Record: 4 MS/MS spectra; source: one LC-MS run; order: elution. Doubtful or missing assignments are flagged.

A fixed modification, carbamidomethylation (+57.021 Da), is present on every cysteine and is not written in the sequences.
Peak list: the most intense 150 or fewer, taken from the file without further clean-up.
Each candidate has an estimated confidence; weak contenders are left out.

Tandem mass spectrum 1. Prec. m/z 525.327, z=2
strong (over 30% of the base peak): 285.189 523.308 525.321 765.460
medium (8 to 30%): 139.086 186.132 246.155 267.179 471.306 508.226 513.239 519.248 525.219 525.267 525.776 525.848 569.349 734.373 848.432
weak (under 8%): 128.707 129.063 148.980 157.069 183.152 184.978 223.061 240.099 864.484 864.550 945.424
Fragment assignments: y7 at 765.460; b3 at 285.189; b3-H2O at 267.179; y5 at 569.349
Best hit: GKVPVIHATK
Confidence in the match: tentative
Next best: none

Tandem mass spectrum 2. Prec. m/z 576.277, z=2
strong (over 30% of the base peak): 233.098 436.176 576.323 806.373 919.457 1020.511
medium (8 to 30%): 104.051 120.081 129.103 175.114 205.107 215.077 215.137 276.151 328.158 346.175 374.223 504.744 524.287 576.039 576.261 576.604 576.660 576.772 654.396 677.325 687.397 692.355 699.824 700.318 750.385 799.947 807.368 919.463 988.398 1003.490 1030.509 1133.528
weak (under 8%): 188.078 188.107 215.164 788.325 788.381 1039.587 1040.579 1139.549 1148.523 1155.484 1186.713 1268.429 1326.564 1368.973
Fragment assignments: y7 at 919.457; y6 at 806.373; y8 at 1020.511; b2 at 233.098; Imm-M at 104.051; y5 at 677.325; y1-H2O at 129.103; y2 at 276.151; b3 at 346.175; b8-NH3 at 988.398; y8-NH3 at 1003.490
Best hit: MTLEQICEK
Confidence in the match: firm
Next best: none

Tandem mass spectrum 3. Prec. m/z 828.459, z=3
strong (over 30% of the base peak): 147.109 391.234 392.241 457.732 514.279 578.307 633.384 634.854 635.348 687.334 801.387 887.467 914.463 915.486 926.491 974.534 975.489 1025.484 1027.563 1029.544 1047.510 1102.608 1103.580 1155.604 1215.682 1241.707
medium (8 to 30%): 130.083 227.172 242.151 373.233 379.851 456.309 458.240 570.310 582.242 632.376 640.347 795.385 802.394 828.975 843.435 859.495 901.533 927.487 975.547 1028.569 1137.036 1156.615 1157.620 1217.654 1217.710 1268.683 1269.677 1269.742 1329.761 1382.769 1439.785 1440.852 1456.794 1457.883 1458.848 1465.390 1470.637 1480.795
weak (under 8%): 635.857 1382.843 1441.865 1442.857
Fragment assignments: b8 at 914.463; y11 at 1215.682; b7 at 801.387; b9 at 1027.563; b16^2 at 926.491; b11^2 at 634.854; y10 at 1102.608; y3 at 391.234; y9 at 974.534; b10 at 1155.604; b6 at 687.334; b8^2 at 457.732; b9^2 at 514.279; b10^2 at 578.307; b11 at 1268.683; y8 at 859.495; b10+2i at 1157.620; internal-IQ at 242.151; y7^2 at 373.233; y6 at 632.376; y13 at 1456.794; b10+i at 1156.615; b11+i at 1269.677; b9+i at 1028.569; y9+i at 975.547; b7+i at 802.394; y13-NH3 at 1439.785
Best hit: RNTVSENIIQLIQDNLGALPFK
Confidence in the match: firm
Next best: none

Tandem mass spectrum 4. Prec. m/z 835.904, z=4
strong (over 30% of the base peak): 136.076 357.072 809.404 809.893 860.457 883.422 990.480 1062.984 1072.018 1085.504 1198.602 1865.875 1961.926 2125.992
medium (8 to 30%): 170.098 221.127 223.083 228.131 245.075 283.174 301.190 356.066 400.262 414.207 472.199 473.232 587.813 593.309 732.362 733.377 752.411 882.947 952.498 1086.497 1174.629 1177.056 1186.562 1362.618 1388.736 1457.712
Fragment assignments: y17^2 at 990.480; y14^2 at 809.404; Imm-Y at 136.076; b11 at 1085.504; y17-H2O at 1961.926; y7 at 860.457; b12 at 1198.602; y18-H2O^2 at 1062.984; y16 at 1865.875; y18^2 at 1072.018; y18-NH3 at 2125.992; y6 at 732.362; y15^2 at 882.947; y12 at 1388.736; y10^2 at 587.813; b10-H2O at 952.498; y10 at 1174.629; y20-H2O^2 at 1177.056; b14-H2O at 1457.712; y4-NH3 at 473.232
Best hit: AGSIVDEINADLYNTFNDDVNSIKNQLSDR
Confidence in the match: good
Next best: none

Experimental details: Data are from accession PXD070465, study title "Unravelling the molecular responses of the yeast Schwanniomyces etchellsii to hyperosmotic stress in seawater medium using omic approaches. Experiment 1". Conditions of this sample: organism: Schwanniomyces etchellsii; strain: CECT 11406; material: yeast cells. The digestion used trypsin. Acquired on TripleTOF 6600+.